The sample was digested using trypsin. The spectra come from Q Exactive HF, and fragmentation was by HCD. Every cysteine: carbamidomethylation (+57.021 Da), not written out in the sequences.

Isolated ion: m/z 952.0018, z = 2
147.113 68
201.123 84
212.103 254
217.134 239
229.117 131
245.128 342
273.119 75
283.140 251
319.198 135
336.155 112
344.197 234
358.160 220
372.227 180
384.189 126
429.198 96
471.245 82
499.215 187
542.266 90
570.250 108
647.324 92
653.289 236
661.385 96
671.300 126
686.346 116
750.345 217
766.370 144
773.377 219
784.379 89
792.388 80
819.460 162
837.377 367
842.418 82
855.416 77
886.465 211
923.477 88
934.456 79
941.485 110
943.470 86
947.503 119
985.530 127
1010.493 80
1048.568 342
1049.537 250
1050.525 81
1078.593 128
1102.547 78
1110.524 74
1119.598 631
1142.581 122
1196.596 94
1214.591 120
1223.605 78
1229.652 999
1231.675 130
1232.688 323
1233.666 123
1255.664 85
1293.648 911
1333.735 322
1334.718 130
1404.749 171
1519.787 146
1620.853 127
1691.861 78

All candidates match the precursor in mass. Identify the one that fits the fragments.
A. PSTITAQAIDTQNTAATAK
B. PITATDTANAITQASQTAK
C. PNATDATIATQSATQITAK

PNATDATIATQSATQITAK (C).

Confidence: probable
Peaks accounted for:
y1 147.11
y2-NH3 201.12
b2 212.10
b3 283.14
y3 319.20
b4 384.19
b5 499.22
b6 570.25
b7-H2O 653.29
y6 661.39
b7 671.30
b8-H2O 766.37
b8 784.38
y8 819.46
b9 855.42
prec-NH3²⁺ 943.47
y9 947.50
y10 1048.57
y11 1119.60
y12 1232.69
y13 1333.74
y14 1404.75
y15 1519.79
y16 1620.85
y17 1691.86